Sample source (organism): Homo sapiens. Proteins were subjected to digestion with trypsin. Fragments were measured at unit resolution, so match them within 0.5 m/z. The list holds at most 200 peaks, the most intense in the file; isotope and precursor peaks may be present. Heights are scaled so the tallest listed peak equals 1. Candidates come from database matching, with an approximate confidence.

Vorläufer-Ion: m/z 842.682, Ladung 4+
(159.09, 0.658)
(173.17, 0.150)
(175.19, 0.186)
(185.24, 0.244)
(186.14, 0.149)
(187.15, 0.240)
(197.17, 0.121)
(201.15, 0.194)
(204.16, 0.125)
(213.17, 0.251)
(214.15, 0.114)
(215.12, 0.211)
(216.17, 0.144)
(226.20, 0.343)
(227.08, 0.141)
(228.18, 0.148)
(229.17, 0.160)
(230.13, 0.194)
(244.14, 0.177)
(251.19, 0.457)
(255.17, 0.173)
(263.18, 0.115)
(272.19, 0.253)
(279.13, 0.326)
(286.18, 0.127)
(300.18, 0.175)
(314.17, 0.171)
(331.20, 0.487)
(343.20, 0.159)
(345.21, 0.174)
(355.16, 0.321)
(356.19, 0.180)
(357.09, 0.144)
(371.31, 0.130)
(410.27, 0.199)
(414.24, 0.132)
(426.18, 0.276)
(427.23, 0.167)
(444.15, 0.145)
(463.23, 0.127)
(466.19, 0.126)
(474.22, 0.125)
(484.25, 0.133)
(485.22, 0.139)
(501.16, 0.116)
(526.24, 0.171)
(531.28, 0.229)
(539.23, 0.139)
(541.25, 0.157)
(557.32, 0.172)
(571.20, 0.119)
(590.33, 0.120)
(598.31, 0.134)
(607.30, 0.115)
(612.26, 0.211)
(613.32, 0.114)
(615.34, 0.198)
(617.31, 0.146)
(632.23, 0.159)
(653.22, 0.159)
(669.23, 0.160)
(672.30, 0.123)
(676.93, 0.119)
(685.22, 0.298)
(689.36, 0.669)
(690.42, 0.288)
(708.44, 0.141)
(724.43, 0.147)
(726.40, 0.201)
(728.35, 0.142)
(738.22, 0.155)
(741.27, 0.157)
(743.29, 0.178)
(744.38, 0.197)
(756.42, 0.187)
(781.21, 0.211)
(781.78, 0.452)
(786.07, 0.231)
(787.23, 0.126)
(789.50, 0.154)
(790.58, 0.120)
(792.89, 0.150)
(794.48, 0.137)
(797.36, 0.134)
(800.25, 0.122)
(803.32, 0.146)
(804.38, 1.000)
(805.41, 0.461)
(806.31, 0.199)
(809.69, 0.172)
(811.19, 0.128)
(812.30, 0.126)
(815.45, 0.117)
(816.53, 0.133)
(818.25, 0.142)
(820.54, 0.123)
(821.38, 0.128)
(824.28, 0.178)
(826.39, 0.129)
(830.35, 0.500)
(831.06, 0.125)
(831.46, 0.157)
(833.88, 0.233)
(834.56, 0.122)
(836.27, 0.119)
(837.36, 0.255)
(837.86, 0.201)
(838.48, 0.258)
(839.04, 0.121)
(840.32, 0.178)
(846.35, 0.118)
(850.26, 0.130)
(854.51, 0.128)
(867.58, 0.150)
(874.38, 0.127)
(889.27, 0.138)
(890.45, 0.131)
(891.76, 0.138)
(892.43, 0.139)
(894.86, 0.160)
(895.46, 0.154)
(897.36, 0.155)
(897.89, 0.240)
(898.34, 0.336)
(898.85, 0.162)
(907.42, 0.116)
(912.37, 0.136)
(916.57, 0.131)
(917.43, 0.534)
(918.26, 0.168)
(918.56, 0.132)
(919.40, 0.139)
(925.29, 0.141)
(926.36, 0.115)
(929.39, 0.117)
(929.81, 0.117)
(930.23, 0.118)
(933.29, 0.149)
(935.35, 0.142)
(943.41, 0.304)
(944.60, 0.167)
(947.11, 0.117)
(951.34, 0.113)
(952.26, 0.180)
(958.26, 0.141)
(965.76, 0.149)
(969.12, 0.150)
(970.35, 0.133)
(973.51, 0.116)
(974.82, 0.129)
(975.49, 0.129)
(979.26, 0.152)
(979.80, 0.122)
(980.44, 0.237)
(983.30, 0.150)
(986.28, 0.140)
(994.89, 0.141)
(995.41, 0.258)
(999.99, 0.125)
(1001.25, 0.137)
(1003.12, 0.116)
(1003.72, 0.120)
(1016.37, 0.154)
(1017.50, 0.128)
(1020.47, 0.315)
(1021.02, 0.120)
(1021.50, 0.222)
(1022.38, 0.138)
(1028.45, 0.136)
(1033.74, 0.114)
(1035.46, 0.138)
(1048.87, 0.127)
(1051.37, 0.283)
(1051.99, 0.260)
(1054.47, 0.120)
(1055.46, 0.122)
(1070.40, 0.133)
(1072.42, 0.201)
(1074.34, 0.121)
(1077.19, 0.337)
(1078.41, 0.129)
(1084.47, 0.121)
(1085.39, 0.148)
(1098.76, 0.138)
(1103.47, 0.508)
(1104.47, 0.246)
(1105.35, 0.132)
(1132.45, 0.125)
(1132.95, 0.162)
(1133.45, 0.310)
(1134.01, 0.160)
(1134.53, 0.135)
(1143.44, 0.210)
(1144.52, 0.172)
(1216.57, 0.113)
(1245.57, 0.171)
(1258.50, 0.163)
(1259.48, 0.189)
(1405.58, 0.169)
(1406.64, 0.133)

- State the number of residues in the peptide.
  30 residues in total.

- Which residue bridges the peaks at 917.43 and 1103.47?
  With a residue mass of 186.08, tryptophan (W) matches the gap of 186.04.

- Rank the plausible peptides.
  GIKQVYMSLPQGEKVQAMYIWIDGTGEGLR
Match probability: 0.99
Other possibilities: none found

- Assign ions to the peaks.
  159.09	W immonium
345.21	y3
474.22	y4
526.24	b5
531.28	y5
632.23	y6
672.30	b6-NH3 or y7-NH3
689.36	y7 or b6
804.38	y8
805.41	y8 M+1
830.35	b15²⁺
907.42	b8
917.43	y9
918.26	y9 M+1
969.12	y17²⁺
1020.47	b9
1103.47	y10
1104.47	y10 M+1
1133.45	b20²⁺
1216.57	y11
1245.57	b11

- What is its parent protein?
  Glutamine synthetase (GLUL, P15104), residues 12 to 41.

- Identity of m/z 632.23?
  m/z 632.23, ion y6, the last 6 residues (TGEGLR), charge 1+.

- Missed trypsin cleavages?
  Missed sites: 2, after K3 and K14.

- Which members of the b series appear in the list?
  b5, b8, b9, b11, b15 and b20.